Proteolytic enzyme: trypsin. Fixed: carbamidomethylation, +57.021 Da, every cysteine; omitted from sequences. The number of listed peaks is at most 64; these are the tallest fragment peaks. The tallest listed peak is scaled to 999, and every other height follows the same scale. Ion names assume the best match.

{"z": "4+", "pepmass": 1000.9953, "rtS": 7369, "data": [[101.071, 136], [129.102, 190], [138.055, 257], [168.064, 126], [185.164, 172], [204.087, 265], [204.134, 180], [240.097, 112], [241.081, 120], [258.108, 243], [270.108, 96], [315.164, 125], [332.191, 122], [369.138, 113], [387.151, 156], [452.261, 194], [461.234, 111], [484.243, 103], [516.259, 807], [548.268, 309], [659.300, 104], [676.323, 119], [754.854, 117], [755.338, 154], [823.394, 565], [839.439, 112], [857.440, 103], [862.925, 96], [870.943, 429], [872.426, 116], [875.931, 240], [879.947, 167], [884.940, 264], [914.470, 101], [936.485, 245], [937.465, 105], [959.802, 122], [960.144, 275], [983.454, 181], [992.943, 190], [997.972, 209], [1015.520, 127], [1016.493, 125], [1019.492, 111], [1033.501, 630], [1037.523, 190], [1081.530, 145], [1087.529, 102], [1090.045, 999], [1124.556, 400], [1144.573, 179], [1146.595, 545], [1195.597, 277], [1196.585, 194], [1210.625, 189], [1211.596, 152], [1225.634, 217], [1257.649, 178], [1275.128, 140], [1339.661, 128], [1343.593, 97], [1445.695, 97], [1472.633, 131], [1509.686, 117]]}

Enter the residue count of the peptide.
The peptide has 36 residues.

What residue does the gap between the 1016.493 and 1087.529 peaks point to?
A gap of 71.036 fits alanine (A), residue mass 71.037.

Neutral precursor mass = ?
Applying (m/z − 1.00728) × 4 yields 3999.952 Da.

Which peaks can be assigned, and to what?
101.071 is imm Q | 129.102 is y1-H2O | 204.134 is y2 | 240.097 is int(QE-H2O) | 258.108 is int(QE) | 315.164 is y3-NH3 | 332.191 is y3 | 369.138 is int(QEE-H2O) | 387.151 is int(QEE) | 461.234 is y4 | 548.268 is y5 | 659.300 is y6-NH3 | 676.323 is y6 | 823.394 is y7 | 875.931 is b16-H2O++ | 884.940 is b16++ | 936.485 is y8 | 959.802 is b26+++ | 960.144 is b26+++ iso1 | 997.972 is b18++ | 1016.493 is b9 | 1033.501 is b19++ | 1037.523 is y9 | 1081.530 is b20-NH3++ | 1087.529 is b10 | 1090.045 is b20++ | 1124.556 is y10 | 1146.595 is b21++ | 1195.597 is y11 | 1210.625 is b22++ | 1275.128 is b23++ | 1339.661 is b24++

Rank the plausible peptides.
MREGLNVSEALQTHTTPEALIQEEQASTIFQSEQGK
Match probability: 0.99

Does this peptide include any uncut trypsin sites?
Missed cleavages: 1; C-terminal to R2.